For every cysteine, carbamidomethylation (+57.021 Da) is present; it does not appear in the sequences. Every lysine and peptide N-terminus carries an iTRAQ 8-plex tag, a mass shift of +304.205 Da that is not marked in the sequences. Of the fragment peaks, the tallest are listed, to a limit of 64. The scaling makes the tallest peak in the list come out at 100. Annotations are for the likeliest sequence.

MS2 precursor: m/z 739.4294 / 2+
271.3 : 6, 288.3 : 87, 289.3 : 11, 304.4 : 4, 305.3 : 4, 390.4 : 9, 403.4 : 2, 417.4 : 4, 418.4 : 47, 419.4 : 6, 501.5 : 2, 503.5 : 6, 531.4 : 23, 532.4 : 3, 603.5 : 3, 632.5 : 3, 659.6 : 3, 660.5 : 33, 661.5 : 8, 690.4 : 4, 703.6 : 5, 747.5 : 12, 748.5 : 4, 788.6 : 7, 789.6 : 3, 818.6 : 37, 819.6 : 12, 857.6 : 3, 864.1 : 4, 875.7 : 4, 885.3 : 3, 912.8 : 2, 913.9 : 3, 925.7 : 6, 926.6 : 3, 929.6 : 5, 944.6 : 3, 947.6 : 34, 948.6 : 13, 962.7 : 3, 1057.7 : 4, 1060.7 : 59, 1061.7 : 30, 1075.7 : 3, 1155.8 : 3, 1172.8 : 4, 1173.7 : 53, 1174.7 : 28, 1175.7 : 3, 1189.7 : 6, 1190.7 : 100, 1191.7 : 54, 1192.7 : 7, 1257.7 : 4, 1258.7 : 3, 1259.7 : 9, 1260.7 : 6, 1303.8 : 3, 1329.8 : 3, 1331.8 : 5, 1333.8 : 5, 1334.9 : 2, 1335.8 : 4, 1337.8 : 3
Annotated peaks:
1190.7 b9
288.3 y2
1060.7 y10
1191.7 b9+i
418.4 b1
818.6 y8
947.6 y9
660.5 b3
1061.7 y10+i
531.4 b2
948.6 y9+i
747.5 y7
819.6 y8+i
390.4 a1
661.5 b3+i
788.6 b5
419.4 b1+i
271.3 y2-NH3
503.5 a2
703.6 a4
929.6 y9-H2O
748.5 y7+i
1172.8 b9-H2O
875.7 b6
690.4 y6
1057.7 b8-H2O
603.5 y5
857.6 b6-H2O
789.6 b5+i
944.6 b7-H2O
1303.8 b10
632.5 a3
1075.7 b8
532.4 b2+i
962.7 b7
403.4 y3
Ranked matches:
1) LLEAGSSLDLR [0.99]
Modifications: only the fixed ones | Elemental formula: C57[13C]7H112N17[15N]O21 | Bond coverage: 10 of 10 | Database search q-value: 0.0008 | Neutral mass: 1476.844 Da | Order not shown by the fragments: none

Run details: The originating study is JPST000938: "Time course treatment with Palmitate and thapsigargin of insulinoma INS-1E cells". This one is from Rattus rattus. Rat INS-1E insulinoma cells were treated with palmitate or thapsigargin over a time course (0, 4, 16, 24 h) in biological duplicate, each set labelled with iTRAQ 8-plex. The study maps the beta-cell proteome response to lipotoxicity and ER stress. Cleaved with trypsin. Tandem mass spectra were obtained on LTQ Orbitrap Velos by means of CID fragmentation. Fragment m/z values are accurate only to about 0.5.